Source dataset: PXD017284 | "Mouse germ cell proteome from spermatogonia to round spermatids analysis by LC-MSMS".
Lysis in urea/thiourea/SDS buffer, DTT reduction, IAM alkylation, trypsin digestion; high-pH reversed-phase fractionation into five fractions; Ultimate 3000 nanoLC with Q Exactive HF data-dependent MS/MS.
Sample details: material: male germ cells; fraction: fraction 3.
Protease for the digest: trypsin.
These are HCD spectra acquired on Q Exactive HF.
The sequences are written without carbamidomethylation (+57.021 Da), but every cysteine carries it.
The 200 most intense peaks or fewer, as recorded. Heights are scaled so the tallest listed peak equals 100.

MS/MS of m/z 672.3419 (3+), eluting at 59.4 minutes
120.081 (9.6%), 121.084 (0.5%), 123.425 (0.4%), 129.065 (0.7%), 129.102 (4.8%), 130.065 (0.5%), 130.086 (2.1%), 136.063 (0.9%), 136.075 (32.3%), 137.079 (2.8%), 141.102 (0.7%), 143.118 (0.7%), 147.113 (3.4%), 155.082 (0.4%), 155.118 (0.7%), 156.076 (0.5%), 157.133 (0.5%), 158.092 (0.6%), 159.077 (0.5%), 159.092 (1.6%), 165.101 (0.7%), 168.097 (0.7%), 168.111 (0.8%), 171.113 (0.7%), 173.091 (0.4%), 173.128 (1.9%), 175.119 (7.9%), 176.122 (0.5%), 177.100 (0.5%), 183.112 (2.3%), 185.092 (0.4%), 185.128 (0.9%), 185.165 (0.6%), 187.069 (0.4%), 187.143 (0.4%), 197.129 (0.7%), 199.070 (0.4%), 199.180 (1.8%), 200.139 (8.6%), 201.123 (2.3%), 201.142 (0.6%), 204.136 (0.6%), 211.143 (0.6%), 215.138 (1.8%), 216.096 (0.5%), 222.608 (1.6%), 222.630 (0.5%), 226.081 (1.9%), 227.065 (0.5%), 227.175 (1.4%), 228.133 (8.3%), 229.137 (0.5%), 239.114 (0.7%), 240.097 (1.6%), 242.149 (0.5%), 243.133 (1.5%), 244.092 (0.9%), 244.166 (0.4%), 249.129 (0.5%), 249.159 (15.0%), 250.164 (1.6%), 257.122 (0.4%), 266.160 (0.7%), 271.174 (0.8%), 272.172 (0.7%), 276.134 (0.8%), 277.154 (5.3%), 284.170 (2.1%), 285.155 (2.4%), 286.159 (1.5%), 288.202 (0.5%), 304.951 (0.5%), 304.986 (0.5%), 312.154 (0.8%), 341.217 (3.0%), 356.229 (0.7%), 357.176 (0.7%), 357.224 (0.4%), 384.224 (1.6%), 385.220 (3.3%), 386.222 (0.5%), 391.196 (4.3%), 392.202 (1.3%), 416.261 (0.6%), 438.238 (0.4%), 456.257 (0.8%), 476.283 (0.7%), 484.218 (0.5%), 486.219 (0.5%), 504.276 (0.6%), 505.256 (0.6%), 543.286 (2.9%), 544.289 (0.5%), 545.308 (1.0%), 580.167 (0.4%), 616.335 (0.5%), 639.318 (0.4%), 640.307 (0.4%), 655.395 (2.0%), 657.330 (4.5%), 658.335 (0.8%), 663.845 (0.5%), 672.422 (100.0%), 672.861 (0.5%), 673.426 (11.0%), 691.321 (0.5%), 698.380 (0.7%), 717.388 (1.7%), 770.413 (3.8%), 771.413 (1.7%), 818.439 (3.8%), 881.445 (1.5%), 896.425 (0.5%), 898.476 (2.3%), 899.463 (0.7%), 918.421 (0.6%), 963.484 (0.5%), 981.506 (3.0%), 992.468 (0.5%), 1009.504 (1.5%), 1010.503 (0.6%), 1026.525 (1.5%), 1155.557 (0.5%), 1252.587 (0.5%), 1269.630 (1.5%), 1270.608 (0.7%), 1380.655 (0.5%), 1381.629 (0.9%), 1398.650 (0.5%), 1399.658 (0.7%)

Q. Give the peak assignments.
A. 147.113 is y1, 284.170 is y2, 385.220 is y3, 456.257 is y4, 543.286 is y5, 657.330 is y6, 770.413 is y7, 898.476 is y8, 1026.525 is y9, 1155.557 is y10, 1269.630 is y11, 1398.650 is y12, 277.154 is b2, 391.196 is b3, 504.276 is b4, 129.102 is y1-H2O, 130.086 is y1-NH3, 266.160 is y2-H2O, 438.238 is y4-H2O, 639.318 is y6-H2O, 640.307 is y6-NH3, 881.445 is y8-NH3, 1009.504 is y9-NH3, 505.256 is y9-NH3++, 1252.587 is y11-NH3, 1380.655 is y12-H2O, 1381.629 is y12-NH3, 691.321 is y12-NH3++, 249.159 is a2, 476.283 is a4, 155.082 is internal AT-H2O, 159.077 is internal SA, 173.091 is internal AT, 199.180 is internal IL-CO, 200.139 is internal LN-CO, 215.138 is internal LE-CO, 216.096 is internal EN-CO, 226.081 is internal EN-H2O, 227.175 is internal IL, 228.133 is internal LN, 239.114 is internal TH, 242.149 is internal QL, 243.133 is internal LE, 244.092 is internal EN, 257.122 is internal QQ, 341.217 is internal LNI, 357.176 is internal LEN, 486.219 is internal LENE, 136.075 is immonium Y, 137.079 is immonium Y 13C, 201.142 is internal LN-CO 13C, 229.137 is internal LN 13C, 250.164 is a2 13C, 386.222 is y3 13C, 392.202 is b3 13C, 544.289 is y5 13C, 658.335 is y6 13C, 771.413 is y7 13C, 1010.503 is y9-NH3 13C, 1399.658 is y12 13C

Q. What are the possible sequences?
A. YLNILENEQQLNSATHK, 99%

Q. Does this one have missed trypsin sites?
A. It has none.

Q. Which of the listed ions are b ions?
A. b2, b3 and b4.

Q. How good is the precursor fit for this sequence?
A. The calculated m/z equals 672.3446; accordingly, the error equals -4.0 ppm.

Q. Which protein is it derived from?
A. Pericentriolar material 1 protein (Pcm1, Q9R0L6), residues 1874 to 1890.